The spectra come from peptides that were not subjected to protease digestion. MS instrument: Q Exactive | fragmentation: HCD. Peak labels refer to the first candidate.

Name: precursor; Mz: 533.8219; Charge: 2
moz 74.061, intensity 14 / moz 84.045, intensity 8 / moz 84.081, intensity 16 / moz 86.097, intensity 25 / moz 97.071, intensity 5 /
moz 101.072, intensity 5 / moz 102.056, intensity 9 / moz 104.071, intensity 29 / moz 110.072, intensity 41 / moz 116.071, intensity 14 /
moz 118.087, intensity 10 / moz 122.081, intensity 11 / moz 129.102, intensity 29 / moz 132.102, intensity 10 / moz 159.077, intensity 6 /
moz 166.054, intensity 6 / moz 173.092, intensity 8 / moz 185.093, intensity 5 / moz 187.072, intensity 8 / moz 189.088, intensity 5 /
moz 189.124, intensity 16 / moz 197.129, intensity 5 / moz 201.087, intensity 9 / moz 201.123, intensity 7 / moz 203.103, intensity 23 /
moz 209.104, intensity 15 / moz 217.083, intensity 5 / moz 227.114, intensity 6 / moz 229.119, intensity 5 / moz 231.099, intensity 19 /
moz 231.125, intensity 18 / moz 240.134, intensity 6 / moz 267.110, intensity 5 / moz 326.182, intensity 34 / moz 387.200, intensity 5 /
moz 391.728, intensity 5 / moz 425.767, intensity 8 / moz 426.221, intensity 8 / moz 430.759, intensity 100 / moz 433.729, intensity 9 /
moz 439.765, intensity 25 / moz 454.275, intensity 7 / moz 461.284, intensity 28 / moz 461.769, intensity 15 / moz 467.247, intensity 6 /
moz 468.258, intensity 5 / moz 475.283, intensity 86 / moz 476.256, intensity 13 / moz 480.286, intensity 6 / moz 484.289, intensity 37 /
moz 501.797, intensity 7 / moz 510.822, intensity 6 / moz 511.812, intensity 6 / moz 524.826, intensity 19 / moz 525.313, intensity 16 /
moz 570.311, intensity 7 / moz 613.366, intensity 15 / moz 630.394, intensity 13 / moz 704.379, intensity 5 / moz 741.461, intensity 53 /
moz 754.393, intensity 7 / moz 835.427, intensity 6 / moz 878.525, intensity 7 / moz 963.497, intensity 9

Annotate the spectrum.
118.087: y1
189.124: y2
326.182: y3
454.275: y4
231.099: b2
387.200: b3
613.366: b5
741.461: b6
878.525: b7
439.765: b7²⁺
475.283: b8²⁺
430.759: b7-H2O²⁺
74.061: a1
203.103: a2
524.826: prec-H2O²⁺
525.313: prec-NH3²⁺
209.104: internal HA
84.045: imm. E-H2O
84.081: imm. K-NH3
86.097: imm. L/I
102.056: imm. E
110.072: imm. H

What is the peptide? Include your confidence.
TERLIKHAV
Confidence: 99%

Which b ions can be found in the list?
b2, b3, b5, b6, b7 and b8.

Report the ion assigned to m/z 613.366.
Ion b5 is the peak at m/z 613.366: the first 5 residues (TERLI), charge 1+.